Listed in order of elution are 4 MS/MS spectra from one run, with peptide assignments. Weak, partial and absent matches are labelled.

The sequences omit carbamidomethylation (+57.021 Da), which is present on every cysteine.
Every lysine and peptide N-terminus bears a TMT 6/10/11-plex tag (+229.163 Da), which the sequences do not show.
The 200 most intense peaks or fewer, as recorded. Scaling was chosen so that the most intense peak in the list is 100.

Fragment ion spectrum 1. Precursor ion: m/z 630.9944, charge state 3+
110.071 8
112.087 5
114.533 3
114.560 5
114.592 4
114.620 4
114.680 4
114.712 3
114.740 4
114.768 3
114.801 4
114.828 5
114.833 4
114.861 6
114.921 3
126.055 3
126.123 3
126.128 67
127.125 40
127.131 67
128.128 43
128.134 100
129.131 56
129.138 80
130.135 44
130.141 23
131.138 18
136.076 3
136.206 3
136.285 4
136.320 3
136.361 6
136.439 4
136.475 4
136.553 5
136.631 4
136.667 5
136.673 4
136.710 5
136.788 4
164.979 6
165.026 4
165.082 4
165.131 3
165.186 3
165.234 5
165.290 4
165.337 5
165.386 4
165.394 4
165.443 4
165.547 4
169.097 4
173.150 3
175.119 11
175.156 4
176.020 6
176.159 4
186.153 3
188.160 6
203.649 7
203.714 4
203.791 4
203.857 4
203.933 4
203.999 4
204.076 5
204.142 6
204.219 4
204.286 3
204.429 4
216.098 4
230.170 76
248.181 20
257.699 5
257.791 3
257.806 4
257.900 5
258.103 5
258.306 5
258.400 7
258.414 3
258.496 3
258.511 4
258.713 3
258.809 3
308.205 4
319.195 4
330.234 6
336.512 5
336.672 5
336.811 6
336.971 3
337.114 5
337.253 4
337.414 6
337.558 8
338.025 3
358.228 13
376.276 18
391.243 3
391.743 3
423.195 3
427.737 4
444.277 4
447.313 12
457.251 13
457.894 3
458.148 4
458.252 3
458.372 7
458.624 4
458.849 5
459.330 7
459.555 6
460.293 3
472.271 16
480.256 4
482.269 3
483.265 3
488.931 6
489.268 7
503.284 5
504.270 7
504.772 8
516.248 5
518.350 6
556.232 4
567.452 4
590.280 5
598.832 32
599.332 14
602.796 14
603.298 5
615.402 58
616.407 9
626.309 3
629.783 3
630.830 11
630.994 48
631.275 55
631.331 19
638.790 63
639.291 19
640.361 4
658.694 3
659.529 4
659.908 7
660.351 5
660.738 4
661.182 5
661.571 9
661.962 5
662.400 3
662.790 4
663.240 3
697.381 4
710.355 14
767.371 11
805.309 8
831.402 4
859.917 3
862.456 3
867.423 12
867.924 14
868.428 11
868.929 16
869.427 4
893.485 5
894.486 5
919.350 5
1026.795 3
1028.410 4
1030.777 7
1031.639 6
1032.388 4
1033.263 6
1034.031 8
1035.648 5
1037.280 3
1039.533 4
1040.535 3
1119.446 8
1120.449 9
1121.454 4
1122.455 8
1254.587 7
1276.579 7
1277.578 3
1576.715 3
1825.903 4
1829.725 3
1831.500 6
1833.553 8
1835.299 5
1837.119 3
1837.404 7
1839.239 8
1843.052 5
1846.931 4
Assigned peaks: 376.276 y1, 447.313 y2, 518.350 y3, 615.402 y4, 308.205 y4 2+, 626.309 y12 2+, 710.355 y14 2+, 767.371 y15 2+, 358.228 b1, 472.271 b2, 640.361 b4, 697.381 b5, 1276.579 b12, 330.234 a1, 444.277 a2, 630.994 prec 3+, 230.170 cleaved tag, 126.123 reporter, 126.128 reporter, 127.125 reporter, 127.131 reporter, 128.128 reporter, 128.134 reporter, 129.131 reporter, 129.138 reporter, 130.135 reporter, 130.141 reporter, 131.138 reporter, 616.407 y4 isotope, 631.331 prec 3+ isotope, 1277.578 b12 isotope
ID: QNPAGPGSSGGDPAAK with a sodium ion in place of a proton (+21.982 Da) (unlocalised) [probable, 90%]
Source protein: PRKC apoptosis WT1 regulator protein (Pawr, Q925B0)
Taxon: Mus musculus
Observed mass: 1889.961 Da

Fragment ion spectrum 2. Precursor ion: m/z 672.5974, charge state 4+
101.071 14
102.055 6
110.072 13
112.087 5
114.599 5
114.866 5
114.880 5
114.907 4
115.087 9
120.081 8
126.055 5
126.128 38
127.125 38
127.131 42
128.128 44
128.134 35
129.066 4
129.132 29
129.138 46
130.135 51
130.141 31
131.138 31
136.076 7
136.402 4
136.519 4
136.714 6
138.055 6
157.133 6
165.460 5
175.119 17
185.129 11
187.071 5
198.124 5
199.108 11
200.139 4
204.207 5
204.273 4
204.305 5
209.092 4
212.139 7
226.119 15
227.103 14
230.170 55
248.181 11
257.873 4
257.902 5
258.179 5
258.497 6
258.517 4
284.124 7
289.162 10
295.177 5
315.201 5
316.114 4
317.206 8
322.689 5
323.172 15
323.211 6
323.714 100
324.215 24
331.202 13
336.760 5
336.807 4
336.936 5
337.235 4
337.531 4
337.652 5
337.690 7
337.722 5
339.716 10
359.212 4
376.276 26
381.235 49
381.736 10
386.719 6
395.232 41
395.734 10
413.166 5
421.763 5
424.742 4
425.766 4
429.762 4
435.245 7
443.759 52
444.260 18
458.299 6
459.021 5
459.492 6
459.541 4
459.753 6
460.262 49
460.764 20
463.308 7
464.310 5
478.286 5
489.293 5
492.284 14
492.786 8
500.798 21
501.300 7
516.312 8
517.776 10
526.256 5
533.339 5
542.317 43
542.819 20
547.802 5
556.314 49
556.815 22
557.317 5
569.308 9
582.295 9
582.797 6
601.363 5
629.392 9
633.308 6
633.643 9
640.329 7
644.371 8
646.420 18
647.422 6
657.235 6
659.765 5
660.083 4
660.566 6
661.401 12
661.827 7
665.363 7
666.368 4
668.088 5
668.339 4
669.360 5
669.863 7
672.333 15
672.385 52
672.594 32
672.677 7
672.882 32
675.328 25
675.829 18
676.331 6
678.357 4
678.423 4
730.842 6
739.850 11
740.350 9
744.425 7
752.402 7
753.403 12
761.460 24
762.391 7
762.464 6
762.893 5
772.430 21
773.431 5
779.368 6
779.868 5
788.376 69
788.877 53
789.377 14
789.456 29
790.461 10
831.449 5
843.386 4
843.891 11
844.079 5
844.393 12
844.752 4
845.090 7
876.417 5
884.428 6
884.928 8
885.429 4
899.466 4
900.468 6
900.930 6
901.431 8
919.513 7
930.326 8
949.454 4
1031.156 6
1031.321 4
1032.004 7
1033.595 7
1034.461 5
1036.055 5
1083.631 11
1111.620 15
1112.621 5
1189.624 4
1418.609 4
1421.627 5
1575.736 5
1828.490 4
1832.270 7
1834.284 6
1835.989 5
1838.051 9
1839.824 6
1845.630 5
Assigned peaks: 376.276 y1, 646.420 y4, 323.714 y4 2+, 424.742 y6 2+, 919.513 y7, 460.262 y7 2+, 517.776 y8 2+, 582.295 y9 2+, 675.328 y11 2+, 739.850 y12 2+, 1575.736 y13, 788.376 y13 2+, 900.930 y15 2+, 949.454 y16 2+, 633.308 y16 3+, 533.339 b2, 661.401 b3, 331.202 b3 2+, 789.456 b4, 395.232 b4 2+, 443.759 b5 2+, 492.284 b6 2+, 1111.620 b7, 556.314 b7 2+, 669.360 b9 2+, 762.391 b11 2+, 884.428 b13 2+, 258.179 y2-NH3 2+, 629.392 y4-NH3, 315.201 y4-NH3 2+, 744.425 y5-NH3, 831.449 y6-NH3, 730.842 y12-H2O 2+, 779.368 y13-H2O 2+, 843.891 y14-NH3 2+, 516.312 b2-NH3, 644.371 b3-NH3, 322.689 b3-NH3 2+, 772.430 b4-NH3, 386.719 b4-NH3 2+, 435.245 b5-NH3 2+, 547.802 b7-NH3 2+, 761.460 a4, 1083.631 a7, 668.088 prec-NH3 4+, 187.071 int(EG), 198.124 int(QP-CO), 199.108 int(PE-CO), 209.092 int(PE-H2O), 226.119 int(QP), 227.103 int(PE), 284.124 int(PEG), 316.114 int(EGE), 323.172 int(QPP), 413.166 int(PEGE), 657.235 int(PEGEED), 101.071 imm. Q, 102.055 imm. E, 112.087 imm. R-NH3, 120.081 imm. F, 230.170 cleaved tag, 126.128 reporter, 127.125 reporter, 127.131 reporter, 128.128 reporter, 128.134 reporter, 129.132 reporter, 129.138 reporter, 130.135 reporter, 130.141 reporter, 131.138 reporter, 324.215 y4 2+ isotope, 395.734 b4 2+ isotope, 444.260 b5 2+ isotope, 460.764 y7 2+ isotope, 492.786 b6 2+ isotope, 556.815 b7 2+ isotope, 557.317 b7 2+ 2nd isotope, 582.797 y9 2+ isotope, 633.643 y16 3+ isotope, 647.422 y4 isotope, 668.339 prec-NH3 4+ isotope, 669.863 b9 2+ isotope, 675.829 y11 2+ isotope, 676.331 y11 2+ 2nd isotope, 740.350 y12 2+ isotope, 762.464 a4 isotope, 762.893 b11 2+ isotope, 773.431 b4-NH3 isotope, 779.868 y13-H2O 2+ isotope, 788.877 y13 2+ isotope, 789.377 y13 2+ 2nd isotope, 790.461 b4 isotope, 844.393 y14-NH3 2+ isotope, 884.928 b13 2+ isotope, 885.429 b13 2+ 2nd isotope, 901.431 y15 2+ isotope, 1112.621 b7 isotope
ID: RFQQPPQPEGEEDASDGGRK as its M+1 isotope [secure, 99%]
Modifications: only the fixed ones
Chemical formula: C108[13C]8H182N32[15N]2O39
Source protein: RNA cytosine C(5)-methyltransferase NSUN2 (Nsun2, Q1HFZ0)
Taxon: Mus musculus
Observed mass: 2686.360 Da (M+1 peak)
Order not fixed by the main ion series: R1-F2, G10-E11, S15-D16, G17-R19

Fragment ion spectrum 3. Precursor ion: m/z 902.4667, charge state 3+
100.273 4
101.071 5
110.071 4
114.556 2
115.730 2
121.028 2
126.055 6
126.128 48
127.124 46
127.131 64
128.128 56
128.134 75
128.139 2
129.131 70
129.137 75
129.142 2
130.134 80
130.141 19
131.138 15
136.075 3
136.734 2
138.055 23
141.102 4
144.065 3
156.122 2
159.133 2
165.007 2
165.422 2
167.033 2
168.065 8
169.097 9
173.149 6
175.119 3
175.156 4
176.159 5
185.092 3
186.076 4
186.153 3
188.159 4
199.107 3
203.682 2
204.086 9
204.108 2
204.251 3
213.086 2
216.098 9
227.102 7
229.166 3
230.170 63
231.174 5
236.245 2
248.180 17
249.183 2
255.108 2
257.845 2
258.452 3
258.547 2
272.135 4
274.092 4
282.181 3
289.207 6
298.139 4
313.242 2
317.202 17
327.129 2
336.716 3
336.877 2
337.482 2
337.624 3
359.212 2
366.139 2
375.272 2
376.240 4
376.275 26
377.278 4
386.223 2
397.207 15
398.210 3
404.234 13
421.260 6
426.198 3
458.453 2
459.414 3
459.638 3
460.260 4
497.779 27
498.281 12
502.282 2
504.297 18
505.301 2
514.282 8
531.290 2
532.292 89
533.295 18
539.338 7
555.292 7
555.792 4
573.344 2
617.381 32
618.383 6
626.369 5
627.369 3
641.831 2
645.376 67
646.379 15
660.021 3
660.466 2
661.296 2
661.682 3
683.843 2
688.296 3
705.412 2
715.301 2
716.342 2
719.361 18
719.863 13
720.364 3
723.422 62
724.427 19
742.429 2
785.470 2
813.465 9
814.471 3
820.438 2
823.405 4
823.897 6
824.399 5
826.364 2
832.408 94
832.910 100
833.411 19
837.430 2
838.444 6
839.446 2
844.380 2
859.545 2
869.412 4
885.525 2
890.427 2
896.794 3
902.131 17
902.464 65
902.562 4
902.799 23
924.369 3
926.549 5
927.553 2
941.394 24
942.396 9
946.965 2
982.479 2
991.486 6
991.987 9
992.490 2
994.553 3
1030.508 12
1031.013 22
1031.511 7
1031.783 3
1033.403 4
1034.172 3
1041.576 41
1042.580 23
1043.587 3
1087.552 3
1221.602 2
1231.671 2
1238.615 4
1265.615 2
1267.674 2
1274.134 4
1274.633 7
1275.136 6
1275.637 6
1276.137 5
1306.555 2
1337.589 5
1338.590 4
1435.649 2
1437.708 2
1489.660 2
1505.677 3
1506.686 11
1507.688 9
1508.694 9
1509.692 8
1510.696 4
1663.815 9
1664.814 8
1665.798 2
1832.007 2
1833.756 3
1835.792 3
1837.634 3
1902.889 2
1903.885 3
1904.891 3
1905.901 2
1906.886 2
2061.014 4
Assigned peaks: 376.275 y1, 539.338 y2, 626.369 y3, 723.422 y4, 838.444 y5, 994.553 y6, 497.779 y6 2+, 555.292 y7 2+, 1238.615 y8, 683.843 y9 2+, 1437.708 y10, 719.361 y10 2+, 1663.815 y12, 832.408 y12 2+, 1030.508 y16 2+, 317.202 b1, 404.234 b2, 532.292 b3, 645.376 b4, 742.429 b5, 813.465 b6, 926.549 b7, 1041.576 b8, 1267.674 b10, 991.486 b16 2+, 705.412 y4-H2O, 820.438 y5-H2O, 1221.602 y8-NH3, 823.405 y12-H2O 2+, 823.897 y12-NH3 2+, 386.223 b2-H2O, 514.282 b3-H2O, 982.479 b16-H2O 2+, 2061.014 b17-H2O, 1031.013 b17-H2O 2+, 289.207 a1, 376.240 a2, 504.297 a3, 617.381 a4, 785.470 a6, 902.131 prec 3+, 141.102 int(PA-CO), 169.097 int(PA), 185.092 int(PS), 199.107 int(PE-CO), 213.086 int(DP), 216.098 int(SQ), 227.102 int(PE), 272.135 int(DR), 282.181 int(IPA), 298.139 int(PEA), 397.207 int(PALD), 426.198 int(PEAQ), 101.071 imm. Q, 136.075 imm. Y, 230.170 cleaved tag, 126.128 reporter, 127.124 reporter, 127.131 reporter, 128.128 reporter, 128.134 reporter, 128.139 reporter, 129.131 reporter, 129.137 reporter, 129.142 reporter, 130.134 reporter, 130.141 reporter, 131.138 reporter, 231.174 cleaved tag isotope, 377.278 y1 isotope, 398.210 int(PALD) isotope, 498.281 y6 2+ isotope, 505.301 a3 isotope, 533.295 b3 isotope, 555.792 y7 2+ isotope, 618.383 a4 isotope, 627.369 y3 isotope, 646.379 b4 isotope, 719.863 y10 2+ isotope, 720.364 y10 2+ 2nd isotope, 724.427 y4 isotope, 814.471 b6 isotope, 824.399 y12-NH3 2+ isotope, 832.910 y12 2+ isotope, 833.411 y12 2+ 2nd isotope, 839.446 y5 isotope, 902.464 prec 3+ isotope, 902.799 prec 3+ 2nd isotope, 927.553 b7 isotope, 991.987 b16 2+ isotope, 992.490 b16 2+ 2nd isotope, 1031.511 b17-H2O 2+ isotope, 1042.580 b8 isotope, 1043.587 b8 2nd isotope, 1664.814 y12 isotope
ID: SSQIPALDPEAQEDRDPSYK as its M+1 isotope [secure, 99%]
Modifications: only the fixed ones
Chemical formula: C111[13C]8H188N28[15N]2O41
Source protein: Rho guanine nucleotide exchange factor 5 (Arhgef5, E9Q7D5)
Taxon: Mus musculus
Observed mass: 2704.378 Da (M+1 peak)
Order not fixed by the main ion series: P9-E10

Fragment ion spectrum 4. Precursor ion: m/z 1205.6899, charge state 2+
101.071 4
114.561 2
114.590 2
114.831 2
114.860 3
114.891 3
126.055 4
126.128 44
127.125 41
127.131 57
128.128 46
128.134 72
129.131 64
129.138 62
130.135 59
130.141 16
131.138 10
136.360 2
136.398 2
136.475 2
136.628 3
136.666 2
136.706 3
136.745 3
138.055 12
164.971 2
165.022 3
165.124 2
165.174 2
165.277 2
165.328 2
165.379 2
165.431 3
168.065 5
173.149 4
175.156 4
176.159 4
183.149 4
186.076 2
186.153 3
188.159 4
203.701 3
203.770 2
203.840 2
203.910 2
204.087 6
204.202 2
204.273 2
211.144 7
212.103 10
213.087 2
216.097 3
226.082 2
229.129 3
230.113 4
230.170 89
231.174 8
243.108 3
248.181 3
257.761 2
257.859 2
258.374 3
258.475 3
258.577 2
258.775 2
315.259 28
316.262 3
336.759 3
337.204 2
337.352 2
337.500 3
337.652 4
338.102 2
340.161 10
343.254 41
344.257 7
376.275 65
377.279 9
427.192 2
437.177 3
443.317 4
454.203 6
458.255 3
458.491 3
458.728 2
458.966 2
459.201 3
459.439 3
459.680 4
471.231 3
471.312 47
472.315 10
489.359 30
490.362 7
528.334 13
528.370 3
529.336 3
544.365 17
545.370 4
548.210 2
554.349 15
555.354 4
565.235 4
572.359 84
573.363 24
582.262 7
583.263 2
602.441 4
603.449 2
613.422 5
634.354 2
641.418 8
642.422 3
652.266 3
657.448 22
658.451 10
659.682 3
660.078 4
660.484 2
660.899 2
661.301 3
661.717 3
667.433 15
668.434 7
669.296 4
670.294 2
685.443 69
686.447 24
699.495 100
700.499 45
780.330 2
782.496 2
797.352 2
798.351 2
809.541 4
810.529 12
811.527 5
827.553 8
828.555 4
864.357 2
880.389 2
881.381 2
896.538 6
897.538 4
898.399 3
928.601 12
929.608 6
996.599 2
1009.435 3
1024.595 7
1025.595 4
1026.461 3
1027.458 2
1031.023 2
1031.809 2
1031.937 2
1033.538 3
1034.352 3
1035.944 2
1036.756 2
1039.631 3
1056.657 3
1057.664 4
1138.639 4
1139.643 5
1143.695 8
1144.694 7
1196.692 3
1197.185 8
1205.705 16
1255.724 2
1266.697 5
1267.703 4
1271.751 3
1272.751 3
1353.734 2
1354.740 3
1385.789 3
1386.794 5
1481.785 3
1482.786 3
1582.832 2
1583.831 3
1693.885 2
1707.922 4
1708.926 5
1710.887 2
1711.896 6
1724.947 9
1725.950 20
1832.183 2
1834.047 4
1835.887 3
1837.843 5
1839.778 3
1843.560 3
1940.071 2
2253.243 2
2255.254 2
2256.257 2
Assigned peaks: 376.275 y1, 489.359 y2, 602.441 y3, 699.495 y4, 827.553 y5, 928.601 y6, 1056.657 y7, 1143.695 y8, 1271.751 y9, 1940.071 y15, 343.254 b1, 471.312 b2, 572.359 b3, 685.443 b4, 782.496 b5, 896.538 b6, 1024.595 b7, 1482.786 b11, 1583.831 b12, 1711.896 b13, 810.529 y5-NH3, 1039.631 y7-NH3, 1707.922 y13-H2O, 554.349 b3-H2O, 667.433 b4-H2O, 1693.885 b13-H2O, 315.259 a1, 443.317 a2, 544.365 a3, 657.448 a4, 996.599 a7, 1196.692 prec-H2O 2+, 1197.185 prec-NH3 2+, 183.149 int(LP-CO), 211.144 int(LP), 212.103 int(PN), 216.097 int(QS), 230.113 int(QT), 243.108 int(NQ), 340.161 int(PNQ), 101.071 imm. Q, 230.170 cleaved tag, 126.128 reporter, 127.125 reporter, 127.131 reporter, 128.128 reporter, 128.134 reporter, 129.131 reporter, 129.138 reporter, 130.135 reporter, 130.141 reporter, 131.138 reporter, 231.174 cleaved tag isotope, 316.262 a1 isotope, 344.257 b1 isotope, 377.279 y1 isotope, 472.315 b2 isotope, 490.362 y2 isotope, 545.370 a3 isotope, 555.354 b3-H2O isotope, 573.363 b3 isotope, 603.449 y3 isotope, 658.451 a4 isotope, 668.434 b4-H2O isotope, 686.447 b4 isotope, 700.499 y4 isotope, 811.527 y5-NH3 isotope, 828.555 y5 isotope, 897.538 b6 isotope, 929.608 y6 isotope, 1025.595 b7 isotope, 1057.664 y7 isotope, 1144.694 y8 isotope, 1272.751 y9 isotope, 1708.926 y13-H2O isotope
ID: IQTLPNQN[Deamidated]QSQTQPLLK [outside chance, 35%] or IQTLPNQNQSQTQPLLK as its M+1 isotope [outside chance, 35%] or IQTLPNQNQ[Deamidated]SQTQPLLK [outside chance, 25%]
Source protein: Cell division cycle and apoptosis regulator protein 1 (Ccar1, Q8CH18)
Taxon: Mus musculus
Observed mass: 2409.365 Da

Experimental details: Sample origin: Mus musculus. Recorded for this sample: material: primary lung fibroblasts; tmt channels: control, hypoosmotic, hyperosmotic, low temperature, high temperature (duplicates) mixed in one run. Peptides were generated by digestion with trypsin. Run on Q Exactive, fragmented with HCD.